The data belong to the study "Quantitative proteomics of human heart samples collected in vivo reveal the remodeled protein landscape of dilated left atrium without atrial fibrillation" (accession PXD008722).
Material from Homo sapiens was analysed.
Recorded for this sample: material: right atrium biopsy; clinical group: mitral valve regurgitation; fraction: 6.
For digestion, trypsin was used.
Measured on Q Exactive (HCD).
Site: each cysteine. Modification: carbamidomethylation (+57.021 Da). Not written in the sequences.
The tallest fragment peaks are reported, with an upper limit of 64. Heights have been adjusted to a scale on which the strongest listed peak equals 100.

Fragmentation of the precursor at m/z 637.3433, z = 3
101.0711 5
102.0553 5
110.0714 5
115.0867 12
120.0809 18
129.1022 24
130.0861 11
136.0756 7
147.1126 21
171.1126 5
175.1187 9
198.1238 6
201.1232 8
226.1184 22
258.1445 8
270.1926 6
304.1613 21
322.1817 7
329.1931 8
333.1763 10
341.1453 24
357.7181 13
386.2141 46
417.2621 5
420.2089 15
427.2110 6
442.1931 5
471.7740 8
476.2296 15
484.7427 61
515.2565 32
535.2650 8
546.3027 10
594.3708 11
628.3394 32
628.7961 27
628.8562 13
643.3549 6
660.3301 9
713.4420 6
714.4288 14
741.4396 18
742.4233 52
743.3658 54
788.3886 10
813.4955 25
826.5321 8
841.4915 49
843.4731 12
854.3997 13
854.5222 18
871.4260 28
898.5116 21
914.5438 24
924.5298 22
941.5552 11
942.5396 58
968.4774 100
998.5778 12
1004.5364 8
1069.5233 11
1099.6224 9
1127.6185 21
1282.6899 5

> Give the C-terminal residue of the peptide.
R, that is, arginine.

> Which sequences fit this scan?
1. FLREPVVTPQDLEGPGR [0.99]

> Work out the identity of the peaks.
101.0711 [imm(Q)] | 102.0553 [imm(E)] | 120.0809 [imm(F)] | 175.1187 [y1+] | 198.1238 [int(PQ-CO)] | 201.1232 [int(VT)] | 226.1184 [int(PQ)] | 322.1817 [b5++] | 329.1931 [y3+] | 341.1453 [int(PQD)] | 386.2141 [y4+] | 417.2621 [b3+] | 427.2110 [y8-H2O++] | 442.1931 [int(TPQD)] | 471.7740 [b8++] | 476.2296 [y9-NH3++] | 484.7427 [y9++] | 515.2565 [y5+] | 535.2650 [y10++] | 546.3027 [b4+] | 628.3394 [y6+] | 643.3549 [b5+] | 714.4288 [a6+] | 742.4233 [b6+] | 743.3658 [y7+] | 813.4955 [a7+] | 841.4915 [b7+] | 854.3997 [y8-NH3+] | 871.4260 [y8+] | 914.5438 [a8+] | 924.5298 [b8-H2O+] | 942.5396 [b8+] | 968.4774 [y9+] | 1069.5233 [y10+]
Likely also present: RLPLNFLSGEK, charge 2, m/z 637.37; its peaks: 147.1126 [y1+] | 270.1926 [b2+] | 333.1763 [y3+] | 420.2089 [y4+] | 594.3708 [b5+] | 741.4396 [b6+] | 854.5222 [b7+] | 941.5552 [b8+] | 998.5778 [b9+] | 1004.5364 [y9+] | 1127.6185 [b10+]